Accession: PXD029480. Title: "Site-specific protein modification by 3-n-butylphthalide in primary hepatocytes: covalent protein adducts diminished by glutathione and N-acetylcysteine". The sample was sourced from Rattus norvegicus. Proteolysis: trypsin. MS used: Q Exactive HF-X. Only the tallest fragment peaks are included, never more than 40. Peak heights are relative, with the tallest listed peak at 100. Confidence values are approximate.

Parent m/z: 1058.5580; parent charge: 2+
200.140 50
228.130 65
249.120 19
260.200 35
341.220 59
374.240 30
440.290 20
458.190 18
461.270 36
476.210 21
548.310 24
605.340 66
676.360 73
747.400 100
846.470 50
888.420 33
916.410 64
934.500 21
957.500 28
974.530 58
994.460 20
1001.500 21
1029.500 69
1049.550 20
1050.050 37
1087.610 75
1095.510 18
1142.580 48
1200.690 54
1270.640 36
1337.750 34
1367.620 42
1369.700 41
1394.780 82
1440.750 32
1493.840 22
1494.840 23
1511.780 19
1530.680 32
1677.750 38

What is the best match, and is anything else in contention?
FTGSTEVGHLIQVAAGSSNLK - 99%

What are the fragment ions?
{"249.120": "b2", "260.200": "y2", "341.220": "internal IQV", "374.240": "y3", "461.270": "y4", "476.210": "b5-H2O", "548.310": "y5", "676.360": "y7", "747.400": "y8", "846.470": "y9", "888.420": "a9", "916.410": "b9", "934.500": "y19++", "957.500": "y10-NH3", "974.530": "y10", "1001.500": "a10", "1029.500": "b10", "1049.550": "precursor-H2O++", "1050.050": "precursor-NH3++", "1087.610": "y11", "1142.580": "b11", "1200.690": "y12", "1270.640": "b12", "1337.750": "y13", "1369.700": "b13", "1394.780": "y14", "1440.750": "b14", "1493.840": "y15", "1494.840": "y15 13C", "1511.780": "b15"}

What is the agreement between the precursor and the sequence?
That is an error of +2.6 ppm, since the calculated m/z is 1058.5553.

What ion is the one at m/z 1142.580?
m/z 1142.580 is b11: the first 11 residues (FTGSTEVGHLI), charge 1+.

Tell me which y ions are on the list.
y2, y3, y4, y5, y7, y8, y9, y10, y11, y12, y13, y14, y15 and y19.